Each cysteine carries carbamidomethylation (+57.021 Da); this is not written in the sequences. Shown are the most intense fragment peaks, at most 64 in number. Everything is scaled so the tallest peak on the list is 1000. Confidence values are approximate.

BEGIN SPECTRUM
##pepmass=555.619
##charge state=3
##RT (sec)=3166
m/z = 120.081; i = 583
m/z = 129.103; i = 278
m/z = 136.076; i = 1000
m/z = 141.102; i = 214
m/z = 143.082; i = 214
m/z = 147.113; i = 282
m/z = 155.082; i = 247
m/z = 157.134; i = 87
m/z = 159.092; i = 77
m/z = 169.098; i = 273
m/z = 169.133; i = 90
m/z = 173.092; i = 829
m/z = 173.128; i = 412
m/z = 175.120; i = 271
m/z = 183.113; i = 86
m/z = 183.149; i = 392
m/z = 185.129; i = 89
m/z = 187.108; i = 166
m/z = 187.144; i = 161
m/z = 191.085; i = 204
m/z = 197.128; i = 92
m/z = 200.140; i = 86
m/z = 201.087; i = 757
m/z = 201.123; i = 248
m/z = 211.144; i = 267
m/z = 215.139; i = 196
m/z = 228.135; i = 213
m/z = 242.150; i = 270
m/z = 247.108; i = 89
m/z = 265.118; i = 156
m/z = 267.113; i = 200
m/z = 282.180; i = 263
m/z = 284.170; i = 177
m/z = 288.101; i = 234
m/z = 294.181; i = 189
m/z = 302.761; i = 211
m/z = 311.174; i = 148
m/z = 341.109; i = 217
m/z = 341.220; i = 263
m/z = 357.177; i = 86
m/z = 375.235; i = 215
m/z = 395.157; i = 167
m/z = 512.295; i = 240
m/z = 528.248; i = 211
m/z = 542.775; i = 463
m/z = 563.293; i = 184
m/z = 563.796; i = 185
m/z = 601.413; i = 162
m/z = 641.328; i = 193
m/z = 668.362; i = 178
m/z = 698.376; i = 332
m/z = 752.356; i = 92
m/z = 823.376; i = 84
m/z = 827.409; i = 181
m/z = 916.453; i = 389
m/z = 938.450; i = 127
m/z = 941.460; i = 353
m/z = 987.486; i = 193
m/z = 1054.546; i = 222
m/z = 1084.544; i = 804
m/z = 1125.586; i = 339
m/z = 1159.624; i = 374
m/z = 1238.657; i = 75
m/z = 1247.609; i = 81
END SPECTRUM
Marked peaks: 159.092 [imm(W)]; 173.092 [a2]; 175.120 [y1]; 201.087 [b2]; 282.180 [internal PLA]; 357.177 [internal LNE]; 375.235 [y3]; 512.295 [y4]; 563.293 [y9++]; 563.796 [y9++ iso1]; 668.362 [y11++]; 698.376 [y5]; 827.409 [y6]; 941.460 [y7]; 1054.546 [y8]; 1125.586 [y9]; 1238.657 [y10]
Peptide: AEEPLALNEWHTVR [near certain]
Modified residues: none
Formula: C74H113N21O23
Order taken from the database: A1-E2, T12-V13

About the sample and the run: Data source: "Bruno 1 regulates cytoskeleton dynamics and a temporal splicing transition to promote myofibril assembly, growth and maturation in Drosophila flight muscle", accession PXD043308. Derived from Drosophila melanogaster. Conditions of this sample: material: flight muscle. The digest was prepared with trypsin. The mass spectrometer used was Q Exactive HF, with HCD as the fragmentation method.